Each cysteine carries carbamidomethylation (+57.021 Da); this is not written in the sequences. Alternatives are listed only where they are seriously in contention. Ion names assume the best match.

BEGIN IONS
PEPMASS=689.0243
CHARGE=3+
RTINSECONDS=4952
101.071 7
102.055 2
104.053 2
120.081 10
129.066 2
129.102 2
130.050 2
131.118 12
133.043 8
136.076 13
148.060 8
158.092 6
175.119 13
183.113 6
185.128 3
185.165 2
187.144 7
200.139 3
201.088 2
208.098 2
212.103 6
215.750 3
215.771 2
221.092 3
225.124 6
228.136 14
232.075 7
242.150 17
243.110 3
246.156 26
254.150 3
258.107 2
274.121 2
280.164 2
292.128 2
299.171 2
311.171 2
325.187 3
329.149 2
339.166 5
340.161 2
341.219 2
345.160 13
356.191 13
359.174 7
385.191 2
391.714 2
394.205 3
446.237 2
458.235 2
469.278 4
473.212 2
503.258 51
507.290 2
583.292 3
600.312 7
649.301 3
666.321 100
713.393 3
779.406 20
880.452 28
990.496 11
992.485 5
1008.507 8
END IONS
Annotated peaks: y1 +R at 175.119, y2 +A at 246.156, y4 +AE at 446.237, y5 +G at 503.258, y6 +Y at 666.321, y7 +I at 779.406, y8 +T at 880.452, y9 +Q at 1008.507, b2 +LQ at 242.150, b3 +N at 356.191, b4 +L at 469.278, b5 +M at 600.312, y1-NH3 at 158.092, y9-H2O at 990.496, b2-NH3 at 225.124, b3-NH3 at 339.166, b5-NH3 at 583.292, internal-GA at 129.066, internal-AL at 185.128, internal-NL-CO at 200.139, internal-AE at 201.088, internal-YG at 221.092, internal-NL at 228.136, internal-CA at 232.075, internal-QN at 243.110, internal-GAE at 258.107, internal-LC at 274.121, internal-YGA at 292.128, internal-LCA at 345.160, internal-NLM at 359.174, imm. Q at 101.071, imm. E at 102.055, imm. M at 104.053, imm. C(cam) at 133.043, imm. Y at 136.076
Sequences that fit: {"LQNLMLCALQTIYGAEAR": 0.99}
PTMs: only the fixed ones | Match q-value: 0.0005 | Source protein: Succinate dehydrogenase [ubiquinone] flavoprotein subunit, mitochondrial (Sdha, Q8K2B3) | Location: 568-585 | Precursor neutral mass: 2064.051 Da | Cleavage: one end was not made by the enzyme | Order not fixed by the main ion series: L1-Q2, L6-L9, A15-E16

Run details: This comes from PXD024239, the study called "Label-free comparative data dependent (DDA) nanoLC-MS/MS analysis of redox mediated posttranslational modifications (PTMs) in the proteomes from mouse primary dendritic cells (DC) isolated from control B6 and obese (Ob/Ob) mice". Organism(s): Mus musculus. Digested with trypsin. MS used: Q Exactive HF.